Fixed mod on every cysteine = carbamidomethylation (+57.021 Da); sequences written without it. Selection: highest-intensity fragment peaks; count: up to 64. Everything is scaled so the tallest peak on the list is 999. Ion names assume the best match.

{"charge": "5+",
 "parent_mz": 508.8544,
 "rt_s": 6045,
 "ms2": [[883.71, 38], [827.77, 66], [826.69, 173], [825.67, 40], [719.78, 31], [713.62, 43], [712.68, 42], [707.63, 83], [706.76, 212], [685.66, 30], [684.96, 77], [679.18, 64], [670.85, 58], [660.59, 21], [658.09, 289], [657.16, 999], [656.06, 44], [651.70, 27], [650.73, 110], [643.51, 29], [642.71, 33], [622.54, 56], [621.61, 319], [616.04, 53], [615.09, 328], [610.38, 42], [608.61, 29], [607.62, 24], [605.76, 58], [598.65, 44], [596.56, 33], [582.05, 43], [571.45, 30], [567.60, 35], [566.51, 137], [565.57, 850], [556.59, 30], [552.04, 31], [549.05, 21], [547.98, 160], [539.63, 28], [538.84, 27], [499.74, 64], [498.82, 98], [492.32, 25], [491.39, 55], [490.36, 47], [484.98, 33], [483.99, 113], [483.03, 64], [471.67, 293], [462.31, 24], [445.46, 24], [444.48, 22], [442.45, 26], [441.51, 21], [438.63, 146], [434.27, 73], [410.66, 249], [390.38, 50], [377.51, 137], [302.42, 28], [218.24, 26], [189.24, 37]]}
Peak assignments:
ion	m/z
y2	218.24
y10 2+	565.57
y11 2+	615.09
y11 3+	410.66
y12 2+	650.73
b10 2+	547.98
b11 2+	621.61
b12 2+	657.16
b12 3+	438.63
b13 2+	706.76
b13 3+	471.67
y9 2+ or b4	483.99
Putative peptide: VDLRDHGETAFAVYDKFSVGDAK (prob. 0.90)
Modified residues: none; Precursor mass error: +0.5 ppm; Intensity explained: 58%; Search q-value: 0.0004; Protein's organism: Homo sapiens; Precursor neutral mass: 2539.236 Da; Residues the ladder does not order: V1-A10, Y14-D21, A22-K23

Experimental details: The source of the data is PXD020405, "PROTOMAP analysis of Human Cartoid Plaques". The biological source of the sample is Homo sapiens. The sample: material: carotid atherosclerotic plaque tissue; clinical group: carotid atherosclerosis; method: SDS-PAGE in-gel tryptic digest, label-free LC-MS/MS; fraction: gel band 2. The proteins underwent trypsin digestion. Fragmentation type: CID. Fragment m/z values are accurate only to about 0.5.